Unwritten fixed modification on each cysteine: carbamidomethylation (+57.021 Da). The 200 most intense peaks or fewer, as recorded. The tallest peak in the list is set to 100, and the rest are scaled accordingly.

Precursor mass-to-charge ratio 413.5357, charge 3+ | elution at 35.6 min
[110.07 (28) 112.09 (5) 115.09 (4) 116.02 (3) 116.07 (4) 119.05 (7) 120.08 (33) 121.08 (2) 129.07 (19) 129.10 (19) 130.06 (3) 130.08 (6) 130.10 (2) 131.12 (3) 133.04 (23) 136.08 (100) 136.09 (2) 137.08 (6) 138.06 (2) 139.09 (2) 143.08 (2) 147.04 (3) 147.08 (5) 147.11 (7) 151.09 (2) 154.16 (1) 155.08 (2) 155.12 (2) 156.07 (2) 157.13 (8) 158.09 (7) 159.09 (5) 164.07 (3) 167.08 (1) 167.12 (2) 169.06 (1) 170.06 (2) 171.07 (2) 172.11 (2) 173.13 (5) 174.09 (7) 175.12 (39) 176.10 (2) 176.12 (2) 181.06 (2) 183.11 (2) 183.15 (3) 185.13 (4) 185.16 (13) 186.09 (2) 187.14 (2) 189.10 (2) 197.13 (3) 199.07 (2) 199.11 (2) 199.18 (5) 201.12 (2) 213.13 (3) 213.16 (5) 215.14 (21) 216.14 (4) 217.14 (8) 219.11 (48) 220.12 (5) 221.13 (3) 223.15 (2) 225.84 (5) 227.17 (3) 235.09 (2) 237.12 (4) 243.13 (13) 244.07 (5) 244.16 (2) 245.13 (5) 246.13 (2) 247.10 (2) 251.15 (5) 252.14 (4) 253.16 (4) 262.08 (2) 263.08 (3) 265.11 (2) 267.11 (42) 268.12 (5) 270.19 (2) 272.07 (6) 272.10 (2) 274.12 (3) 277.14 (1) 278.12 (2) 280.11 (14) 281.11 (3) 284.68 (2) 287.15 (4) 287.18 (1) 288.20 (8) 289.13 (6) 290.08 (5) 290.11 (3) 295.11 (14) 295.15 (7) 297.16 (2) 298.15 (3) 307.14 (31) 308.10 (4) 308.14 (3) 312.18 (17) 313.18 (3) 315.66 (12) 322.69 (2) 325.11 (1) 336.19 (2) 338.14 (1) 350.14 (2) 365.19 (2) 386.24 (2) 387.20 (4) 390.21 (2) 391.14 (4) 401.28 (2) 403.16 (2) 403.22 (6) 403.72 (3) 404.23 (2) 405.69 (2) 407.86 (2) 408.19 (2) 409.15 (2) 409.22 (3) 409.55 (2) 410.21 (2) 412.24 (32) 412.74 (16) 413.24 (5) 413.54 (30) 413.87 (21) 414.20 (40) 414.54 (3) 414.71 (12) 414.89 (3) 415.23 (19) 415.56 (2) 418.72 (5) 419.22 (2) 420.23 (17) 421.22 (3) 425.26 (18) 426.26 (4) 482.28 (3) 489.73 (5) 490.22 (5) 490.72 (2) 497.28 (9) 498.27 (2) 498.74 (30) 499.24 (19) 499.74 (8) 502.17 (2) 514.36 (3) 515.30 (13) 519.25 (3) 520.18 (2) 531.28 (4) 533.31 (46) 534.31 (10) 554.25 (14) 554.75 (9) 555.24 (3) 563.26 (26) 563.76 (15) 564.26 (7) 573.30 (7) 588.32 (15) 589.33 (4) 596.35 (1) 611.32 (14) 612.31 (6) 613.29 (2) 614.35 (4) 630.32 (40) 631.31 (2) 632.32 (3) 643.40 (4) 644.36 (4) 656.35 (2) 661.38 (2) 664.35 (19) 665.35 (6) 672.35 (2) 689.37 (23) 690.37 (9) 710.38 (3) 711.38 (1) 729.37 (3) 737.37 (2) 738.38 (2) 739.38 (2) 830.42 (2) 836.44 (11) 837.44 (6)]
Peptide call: IECFTYLHR, 0.99
PTMs: only the fixed ones
Elemental formula: C56H83N15O15S
Mass error: -4.9 ppm
Share of listed intensity explained: 39%
Cleavages seen: 8 of 8
Protein: RuvB-like 1 (RUVBL1, Q9Y265)
Residues: 309-317
Species: Homo sapiens
Specificity: one end was not made by the enzyme
Order taken from the database: none
Interpreted peaks: 175.12 -> y1, 312.18 -> y2, 425.26 -> y3, 213.13 -> y3^2, 588.32 -> y4, 689.37 -> y5, 836.44 -> y6, 418.72 -> y6^2, 498.74 -> y7^2, 563.26 -> y8^2, 243.13 -> b2, 403.16 -> b3, 158.09 -> y1-17, 295.15 -> y2-17, 672.35 -> y5-17, 336.19 -> y5-18^2, 410.21 -> y6-17^2, 489.73 -> y7-18^2, 490.22 -> y7-17^2, 554.25 -> y8-18^2, 215.14 -> a2, 407.86 -> precursor-17^3, 413.54 -> precursor^3, 110.07 -> imm. H, 112.09 -> imm. R-17, 120.08 -> imm. F, 133.04 -> imm. C(cam), 136.08 -> imm. Y, 121.08 -> imm. F+i, 137.08 -> imm. Y+i, 176.12 -> y1+i, 413.87 -> precursor^3+i, 490.72 -> y7-17^2+i, 499.24 -> y7^2+i, 499.74 -> y7^2+2i, 554.75 -> y8-18^2+i, 563.76 -> y8^2+i, 564.26 -> y8^2+2i, 589.33 -> y4+i, 690.37 -> y5+i, 837.44 -> y6+i

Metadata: Biological source: Homo sapiens. Sample conditions: strain: Expi293F; material: purified recombinant PBAF complex bound to acetylated nucleosome; treatment: DSS cross-linking with ADP-BeF3. enzyme=trypsin. Fragmentation by HCD; spectra measured on Q Exactive.